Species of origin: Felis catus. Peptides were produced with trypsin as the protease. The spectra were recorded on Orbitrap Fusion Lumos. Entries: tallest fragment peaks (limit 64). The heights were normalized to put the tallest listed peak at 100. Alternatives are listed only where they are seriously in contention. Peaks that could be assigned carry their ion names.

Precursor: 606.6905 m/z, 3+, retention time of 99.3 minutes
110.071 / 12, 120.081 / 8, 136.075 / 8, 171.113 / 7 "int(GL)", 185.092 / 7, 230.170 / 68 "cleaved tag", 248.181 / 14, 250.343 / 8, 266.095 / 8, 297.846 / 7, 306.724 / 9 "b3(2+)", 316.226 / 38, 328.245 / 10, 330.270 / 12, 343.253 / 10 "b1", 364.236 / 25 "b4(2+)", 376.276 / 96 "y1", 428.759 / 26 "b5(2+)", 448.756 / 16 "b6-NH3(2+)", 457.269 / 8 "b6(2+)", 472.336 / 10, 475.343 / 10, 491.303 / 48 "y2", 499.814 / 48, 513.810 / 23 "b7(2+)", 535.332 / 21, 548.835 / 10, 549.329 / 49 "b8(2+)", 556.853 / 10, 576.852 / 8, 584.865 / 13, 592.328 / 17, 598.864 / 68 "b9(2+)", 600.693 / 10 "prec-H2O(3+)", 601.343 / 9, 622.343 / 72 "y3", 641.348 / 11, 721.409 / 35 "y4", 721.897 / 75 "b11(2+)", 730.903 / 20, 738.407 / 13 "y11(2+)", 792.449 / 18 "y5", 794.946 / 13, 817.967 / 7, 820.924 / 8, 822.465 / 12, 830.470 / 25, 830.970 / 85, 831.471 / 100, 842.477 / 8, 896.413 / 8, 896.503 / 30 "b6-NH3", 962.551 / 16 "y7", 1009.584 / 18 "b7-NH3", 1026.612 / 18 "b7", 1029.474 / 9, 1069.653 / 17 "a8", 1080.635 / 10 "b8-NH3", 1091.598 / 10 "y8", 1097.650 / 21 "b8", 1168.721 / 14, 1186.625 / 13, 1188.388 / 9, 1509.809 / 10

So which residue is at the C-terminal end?
Lysine, i.e. K.

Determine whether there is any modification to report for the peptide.
Yes. Reportable: a TMT 6/10/11-plex tag on the N-terminus and a TMT 6/10/11-plex tag on K12.

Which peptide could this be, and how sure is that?
1. (tmt)-LIRDEGLAVMDK(tmt) (secure)

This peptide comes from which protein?
Aspartate beta-hydroxylase (ASPH, A0ABI7WJA8), residues 616 to 627.

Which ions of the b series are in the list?
b1, b3, b4, b5, b6, b7, b8, b9 and b11.

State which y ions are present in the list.
y1, y2, y3, y4, y5, y7, y8 and y11.

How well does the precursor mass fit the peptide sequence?
Theory gives m/z 606.6902; the error is then +0.6 ppm.